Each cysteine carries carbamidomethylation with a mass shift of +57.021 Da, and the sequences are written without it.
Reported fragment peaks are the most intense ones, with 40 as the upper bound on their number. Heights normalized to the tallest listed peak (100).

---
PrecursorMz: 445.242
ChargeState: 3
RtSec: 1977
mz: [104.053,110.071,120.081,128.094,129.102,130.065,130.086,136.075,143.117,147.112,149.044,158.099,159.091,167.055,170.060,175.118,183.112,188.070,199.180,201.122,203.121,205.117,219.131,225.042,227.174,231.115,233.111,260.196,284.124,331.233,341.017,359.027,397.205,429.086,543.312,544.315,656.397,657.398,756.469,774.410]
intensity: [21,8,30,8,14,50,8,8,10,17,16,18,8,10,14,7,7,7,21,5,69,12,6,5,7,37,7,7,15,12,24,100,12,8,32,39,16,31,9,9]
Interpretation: LLDAFGADDLKR
Confidence in the match: leaning, 65%
Other candidates: something else [doubtful, 35%]
Precursor neutral mass: 1332.704 Da
Peak assignments:
| m/z | ion |
|---|---|
| 120.081 | imm(F) |
| 175.118 | y1 |
| 199.180 | a2 |
| 227.174 | b2 |
| 774.410 | y7 |

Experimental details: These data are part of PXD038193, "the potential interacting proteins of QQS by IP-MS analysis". Sample origin: Arabidopsis thaliana. Sample details: material: anthers; time: flower stage 12-15; genotype: QQS overexpression (35S:QQS-Flag); extract: anti-FLAG immunoprecipitation. Enzyme used for proteolysis: trypsin. Which instrument and fragmentation? LTQ and HCD.